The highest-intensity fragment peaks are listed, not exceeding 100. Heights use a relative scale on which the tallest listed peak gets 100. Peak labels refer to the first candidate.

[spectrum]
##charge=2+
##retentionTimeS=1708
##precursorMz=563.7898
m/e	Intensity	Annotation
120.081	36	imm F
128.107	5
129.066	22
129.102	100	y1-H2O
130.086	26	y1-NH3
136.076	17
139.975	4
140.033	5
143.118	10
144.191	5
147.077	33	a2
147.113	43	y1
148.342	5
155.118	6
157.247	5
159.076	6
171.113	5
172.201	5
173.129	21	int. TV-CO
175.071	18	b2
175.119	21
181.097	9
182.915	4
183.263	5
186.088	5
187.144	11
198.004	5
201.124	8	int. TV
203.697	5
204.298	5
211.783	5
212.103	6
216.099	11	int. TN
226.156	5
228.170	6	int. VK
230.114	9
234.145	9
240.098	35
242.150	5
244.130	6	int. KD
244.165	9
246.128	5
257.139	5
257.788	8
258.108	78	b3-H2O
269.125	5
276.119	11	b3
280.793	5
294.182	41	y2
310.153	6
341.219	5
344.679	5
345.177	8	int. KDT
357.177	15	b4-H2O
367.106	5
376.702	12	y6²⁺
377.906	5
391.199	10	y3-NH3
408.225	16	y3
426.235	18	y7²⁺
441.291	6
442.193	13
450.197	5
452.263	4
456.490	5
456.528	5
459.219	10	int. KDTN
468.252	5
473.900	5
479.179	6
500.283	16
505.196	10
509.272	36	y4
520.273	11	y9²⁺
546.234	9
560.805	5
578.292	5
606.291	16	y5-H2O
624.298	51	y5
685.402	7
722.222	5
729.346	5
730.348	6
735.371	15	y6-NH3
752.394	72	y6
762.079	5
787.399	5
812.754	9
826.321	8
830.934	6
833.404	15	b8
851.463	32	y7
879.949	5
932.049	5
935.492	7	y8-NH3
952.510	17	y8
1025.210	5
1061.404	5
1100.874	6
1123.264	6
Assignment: SSTVKDTNFK
Confidence: very strong, 99%
Other contenders: none
Molecular formula: C48H79N13O18; Calculated mass: 1125.5666 Da; Precursor error: -1.4 ppm; Backbone bonds with an ion: 9 of 9; Taxon: Homo sapiens; Observed mass: 1125.565 Da

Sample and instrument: The analysed material came from Homo sapiens. Experimental condition: clinical group: histologically normal; time: fetal; material: heart; extract: basic reversed-phase peptide fractionation; method: basic reversed-phase fractionation, LTQ Orbitrap Elite; fraction: 22. The spectra were recorded with HCD fragmentation.